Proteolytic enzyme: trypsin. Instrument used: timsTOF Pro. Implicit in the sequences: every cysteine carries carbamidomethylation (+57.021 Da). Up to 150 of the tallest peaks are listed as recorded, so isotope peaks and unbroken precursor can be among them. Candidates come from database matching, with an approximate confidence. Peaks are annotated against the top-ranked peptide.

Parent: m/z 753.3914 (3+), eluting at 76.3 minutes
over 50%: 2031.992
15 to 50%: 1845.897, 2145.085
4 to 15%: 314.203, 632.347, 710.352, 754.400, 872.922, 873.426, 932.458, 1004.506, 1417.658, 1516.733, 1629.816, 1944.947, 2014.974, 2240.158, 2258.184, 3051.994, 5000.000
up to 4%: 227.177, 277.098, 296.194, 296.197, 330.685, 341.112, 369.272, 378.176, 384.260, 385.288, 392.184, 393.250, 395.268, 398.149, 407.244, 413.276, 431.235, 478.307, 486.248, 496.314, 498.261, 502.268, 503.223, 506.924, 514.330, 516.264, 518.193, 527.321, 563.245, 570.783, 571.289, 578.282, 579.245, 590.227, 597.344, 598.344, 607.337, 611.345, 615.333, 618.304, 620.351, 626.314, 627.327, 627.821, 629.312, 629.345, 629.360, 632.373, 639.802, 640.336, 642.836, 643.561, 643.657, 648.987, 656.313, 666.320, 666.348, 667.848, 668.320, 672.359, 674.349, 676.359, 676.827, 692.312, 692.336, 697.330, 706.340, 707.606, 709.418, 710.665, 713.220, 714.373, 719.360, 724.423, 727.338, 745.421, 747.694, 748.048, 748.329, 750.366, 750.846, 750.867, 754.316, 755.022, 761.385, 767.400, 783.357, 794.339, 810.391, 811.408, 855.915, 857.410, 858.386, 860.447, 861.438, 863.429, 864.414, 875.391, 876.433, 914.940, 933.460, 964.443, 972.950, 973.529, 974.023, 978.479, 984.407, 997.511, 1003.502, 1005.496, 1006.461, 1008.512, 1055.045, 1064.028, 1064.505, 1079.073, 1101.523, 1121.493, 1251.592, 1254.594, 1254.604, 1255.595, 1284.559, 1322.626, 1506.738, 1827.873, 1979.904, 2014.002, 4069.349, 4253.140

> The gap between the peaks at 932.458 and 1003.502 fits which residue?
Peak-to-peak difference 71.044; matches alanine (A), residue mass 71.037.

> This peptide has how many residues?
It has 20 residues.

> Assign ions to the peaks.
632.347 = y5, 861.438 = y7, 932.458 = y8, 1003.502 = y9, 570.783 = y10 2+, 1254.604 = y11, 1417.658 = y12, 1516.733 = y13, 1629.816 = y14, 872.922 = y15 2+, 1845.897 = y16, 1944.947 = y17, 648.987 = y17 3+, 2031.992 = y18, 2145.085 = y19, 227.177 = b2, 314.203 = b3, 413.276 = b4, 514.330 = b5, 629.345 = b6, 384.260 = y3-NH3, 615.333 = y5-NH3, 750.366 = y13-NH3 2+, 864.414 = y15-NH3 2+, 1827.873 = y16-H2O, 914.940 = y16-NH3 2+, 2014.002 = y18-H2O, 2014.974 = y18-NH3, 1064.028 = y19-H2O 2+, 296.194 = b3-H2O, 395.268 = b4-H2O, 496.314 = b5-H2O, 611.345 = b6-H2O, 724.423 = b7-H2O, 571.289 = y10 2+ 13C, 750.867 = y13-NH3 2+ 13C, 873.426 = y15 2+ 13C, 933.460 = y8 13C

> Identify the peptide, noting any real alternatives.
{"ILSVTDLVYNHAANDCALLR": 0.99}
Likely interfering peptide: DKLGLAFDIYDMNSNGQIDK (3+, m/z 753.03): 527.321 = b5, 674.349 = y6, 745.421 = b7, 860.447 = b8, 973.529 = b9, 1006.461 = y9, 1121.493 = y10, 1284.559 = y11